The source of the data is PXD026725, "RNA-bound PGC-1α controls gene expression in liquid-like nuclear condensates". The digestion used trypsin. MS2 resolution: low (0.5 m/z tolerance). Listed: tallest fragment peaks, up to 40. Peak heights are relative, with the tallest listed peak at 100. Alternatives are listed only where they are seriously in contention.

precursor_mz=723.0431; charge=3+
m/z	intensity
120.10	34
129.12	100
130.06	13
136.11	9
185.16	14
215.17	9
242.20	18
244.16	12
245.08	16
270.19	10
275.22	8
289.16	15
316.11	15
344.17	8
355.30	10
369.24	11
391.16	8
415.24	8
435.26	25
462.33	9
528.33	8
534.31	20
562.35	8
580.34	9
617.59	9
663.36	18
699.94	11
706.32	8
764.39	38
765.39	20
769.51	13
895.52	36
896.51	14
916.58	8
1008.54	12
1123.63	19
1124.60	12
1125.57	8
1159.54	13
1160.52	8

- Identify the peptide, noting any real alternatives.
  1. LKLVDEAFQDLMTEVC(cam)KK, 99%

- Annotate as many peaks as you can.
  * 120.10 = imm(F)
* 129.12 = y1-H2O+
* 242.20 = b2+
* 275.22 = y2+
* 355.30 = b3+
* 435.26 = y3+
* 534.31 = y4+
* 562.35 = y9++
* 580.34 = b10++
* 663.36 = y5+
* 699.94 = y11++
* 764.39 = y6+
* 765.39 = y6+ iso1
* 769.51 = b7+
* 895.52 = y7+
* 896.51 = y7+ iso1
* 916.58 = b8+
* 1008.54 = y8+
* 1123.63 = y9+
* 1124.60 = y9+ iso1
* 1159.54 = b10+
* 1160.52 = b10+ iso1

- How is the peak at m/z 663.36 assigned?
  The peak at m/z 663.36 comes from y5+, that is, the last 5 residues (EVCKK), charge 1+.

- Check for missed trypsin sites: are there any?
  The count is 2, after K2 and K17.

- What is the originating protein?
  Myomesin-1 (Myom1, Q62234), residues 1423 to 1440.

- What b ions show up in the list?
  b2, b3, b7, b8 and b10.